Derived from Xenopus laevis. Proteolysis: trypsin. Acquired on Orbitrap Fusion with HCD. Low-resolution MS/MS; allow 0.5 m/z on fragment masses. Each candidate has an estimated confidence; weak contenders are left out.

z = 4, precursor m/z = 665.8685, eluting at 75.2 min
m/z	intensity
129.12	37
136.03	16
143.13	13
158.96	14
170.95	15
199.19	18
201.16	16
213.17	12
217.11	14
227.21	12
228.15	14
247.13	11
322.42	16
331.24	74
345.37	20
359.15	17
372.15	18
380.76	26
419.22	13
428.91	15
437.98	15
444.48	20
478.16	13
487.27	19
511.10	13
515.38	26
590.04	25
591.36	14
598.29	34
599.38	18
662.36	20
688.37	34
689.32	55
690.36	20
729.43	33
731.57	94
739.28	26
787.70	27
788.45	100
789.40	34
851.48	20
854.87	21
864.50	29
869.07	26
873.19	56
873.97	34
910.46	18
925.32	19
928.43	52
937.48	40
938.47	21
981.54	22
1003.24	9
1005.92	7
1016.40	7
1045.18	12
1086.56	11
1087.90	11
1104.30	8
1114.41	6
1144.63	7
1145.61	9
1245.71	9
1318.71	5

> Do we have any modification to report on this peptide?
Modifications to report: none.

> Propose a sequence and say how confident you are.
TGFRQVVQGLLSETYLESHRLVK (very high)

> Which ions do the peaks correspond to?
[(129.12, "y1-H2O"), (136.03, "immonium Y"), (158.96, "b2"), (228.15, "y2-H2O"), (345.37, "b6++"), (359.15, "y3"), (487.27, "b9++"), (515.38, "y4"), (591.36, "b11-H2O++"), (689.32, "b6"), (690.36, "b6 M+1"), (731.57, "y12++"), (739.28, "y6"), (787.70, "y13++"), (788.45, "b7"), (789.40, "b7 M+1"), (851.48, "y7-NH3"), (873.19, "y15++"), (937.48, "y16++"), (981.54, "y8"), (1086.56, "b10"), (1144.63, "y9"), (1245.71, "y10")]

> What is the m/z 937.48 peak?
m/z 937.48 represents y16++, namely the last 16 residues (QGLLSETYLESHRLVK), charge 2+.

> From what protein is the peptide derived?
DNA replication licensing factor mcm7-B (mcm7-b, Q7ZXB1), residues 282 to 304.

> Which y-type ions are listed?
y3, y4, y6, y8, y9, y10, y12, y13, y15 and y16.

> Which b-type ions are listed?
b2, b6, b7, b9 and b10.